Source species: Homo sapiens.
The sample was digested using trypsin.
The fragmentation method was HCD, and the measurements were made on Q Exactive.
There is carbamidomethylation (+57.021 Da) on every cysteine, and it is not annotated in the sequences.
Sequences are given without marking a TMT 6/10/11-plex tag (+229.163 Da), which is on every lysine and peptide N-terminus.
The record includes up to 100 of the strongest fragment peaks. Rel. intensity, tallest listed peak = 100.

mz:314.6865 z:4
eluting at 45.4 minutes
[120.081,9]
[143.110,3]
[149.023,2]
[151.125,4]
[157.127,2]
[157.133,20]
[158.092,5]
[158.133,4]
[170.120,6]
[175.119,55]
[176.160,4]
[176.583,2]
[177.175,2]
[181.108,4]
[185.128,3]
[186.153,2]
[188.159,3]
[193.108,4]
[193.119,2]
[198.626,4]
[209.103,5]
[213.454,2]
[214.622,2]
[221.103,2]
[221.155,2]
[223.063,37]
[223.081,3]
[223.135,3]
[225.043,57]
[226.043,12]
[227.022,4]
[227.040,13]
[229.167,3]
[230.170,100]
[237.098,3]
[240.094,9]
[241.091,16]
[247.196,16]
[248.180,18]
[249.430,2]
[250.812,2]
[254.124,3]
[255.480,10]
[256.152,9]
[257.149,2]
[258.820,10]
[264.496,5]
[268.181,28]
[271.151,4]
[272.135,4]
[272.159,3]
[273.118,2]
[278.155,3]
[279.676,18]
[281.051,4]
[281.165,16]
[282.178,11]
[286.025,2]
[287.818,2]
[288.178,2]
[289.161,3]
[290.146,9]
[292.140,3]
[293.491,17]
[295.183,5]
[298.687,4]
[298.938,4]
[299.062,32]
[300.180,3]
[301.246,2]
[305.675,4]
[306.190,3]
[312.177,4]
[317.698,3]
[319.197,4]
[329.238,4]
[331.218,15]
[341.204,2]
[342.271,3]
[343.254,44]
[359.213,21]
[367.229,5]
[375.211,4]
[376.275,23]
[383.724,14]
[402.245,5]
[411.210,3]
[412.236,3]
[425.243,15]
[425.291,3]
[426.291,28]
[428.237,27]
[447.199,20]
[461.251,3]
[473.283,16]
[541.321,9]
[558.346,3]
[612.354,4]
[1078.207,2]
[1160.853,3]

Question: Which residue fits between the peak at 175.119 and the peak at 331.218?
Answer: Difference 156.099, in line with arginine (R) (residue mass 156.101).

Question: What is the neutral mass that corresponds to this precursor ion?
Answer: Result 1254.717 Da; calc: (m/z − 1.00728) × 4.

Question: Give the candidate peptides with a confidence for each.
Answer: IM[Oxidation]HAINRR
Certainty: 99%

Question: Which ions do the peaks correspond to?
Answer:
  158.092 y1-17
  175.119 y1
  214.622 y3-17^2+
  223.135 y3^2+
  230.170 intact tag
  256.152 y6^3+
  279.676 y4^2+
  298.687 p-64^4+
  298.938 p-64^4+ 13C
  331.218 y2
  343.254 b1
  375.211 y6-17^2+
  383.724 y6^2+
  426.291 b2-64
  428.237 y3-17
  558.346 y4
  612.354 y5-17

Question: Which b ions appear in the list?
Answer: b1.

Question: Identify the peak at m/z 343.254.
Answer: For m/z 343.254, the assignment is b1: the first residue (I), charge 1+.